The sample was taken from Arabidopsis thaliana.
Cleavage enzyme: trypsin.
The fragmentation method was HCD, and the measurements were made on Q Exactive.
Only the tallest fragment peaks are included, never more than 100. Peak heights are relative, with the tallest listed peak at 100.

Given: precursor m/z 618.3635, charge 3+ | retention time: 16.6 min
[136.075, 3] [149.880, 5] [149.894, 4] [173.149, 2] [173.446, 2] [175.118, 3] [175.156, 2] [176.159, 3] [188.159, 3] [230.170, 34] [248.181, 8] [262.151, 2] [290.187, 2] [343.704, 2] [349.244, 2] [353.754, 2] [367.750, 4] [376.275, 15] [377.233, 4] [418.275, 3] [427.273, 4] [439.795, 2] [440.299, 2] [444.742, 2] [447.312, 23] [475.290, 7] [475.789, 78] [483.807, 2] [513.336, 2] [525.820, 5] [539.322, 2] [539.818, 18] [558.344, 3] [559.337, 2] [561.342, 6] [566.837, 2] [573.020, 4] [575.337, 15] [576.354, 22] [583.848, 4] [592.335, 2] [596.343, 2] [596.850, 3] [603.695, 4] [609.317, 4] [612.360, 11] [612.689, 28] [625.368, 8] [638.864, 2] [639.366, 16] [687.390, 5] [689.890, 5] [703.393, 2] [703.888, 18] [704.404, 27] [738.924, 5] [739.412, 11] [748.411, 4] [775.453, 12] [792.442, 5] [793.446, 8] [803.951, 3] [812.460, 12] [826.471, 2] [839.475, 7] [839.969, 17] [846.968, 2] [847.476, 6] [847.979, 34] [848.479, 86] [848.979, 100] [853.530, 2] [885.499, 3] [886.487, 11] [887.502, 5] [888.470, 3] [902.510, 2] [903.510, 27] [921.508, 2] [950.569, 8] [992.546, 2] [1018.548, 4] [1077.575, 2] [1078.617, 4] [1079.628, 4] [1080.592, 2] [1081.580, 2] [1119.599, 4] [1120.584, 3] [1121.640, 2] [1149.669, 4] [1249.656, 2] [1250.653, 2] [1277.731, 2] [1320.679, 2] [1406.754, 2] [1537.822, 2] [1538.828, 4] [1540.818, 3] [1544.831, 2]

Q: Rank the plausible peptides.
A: (+229.16)-FK(+229.16)TDQAQEAK(+229.16)
ID confidence: firm

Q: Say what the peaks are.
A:
tag ion: 230.170
y_4-H2O 2+: 343.704
a_1: 349.244
b_2 2+: 367.750
y_1: 376.275
b_1: 377.233
b_3 2+: 418.275
y_2: 447.312
b_4 2+: 475.789
b_5 2+: 539.818
y_3-H2O: 558.344
b_6 2+: 575.337
y_3: 576.354
prec-H2O 3+: 612.360
prec-NH3 3+: 612.689
b_7 2+: 639.366
y_4-NH3: 687.390
b_8 2+: 703.888
y_9 2+: 738.924
b_9 2+: 739.412
y_5: 775.453
y_6-H2O: 885.499
y_6-NH3: 886.487
y_6: 903.510
b_4: 950.569
y_7: 1018.548
b_5: 1078.617
b_5 M+1: 1079.628
b_6: 1149.669
b_7: 1277.731
b_8: 1406.754

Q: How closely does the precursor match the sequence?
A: Expected m/z 618.3627; deviation +1.3 ppm.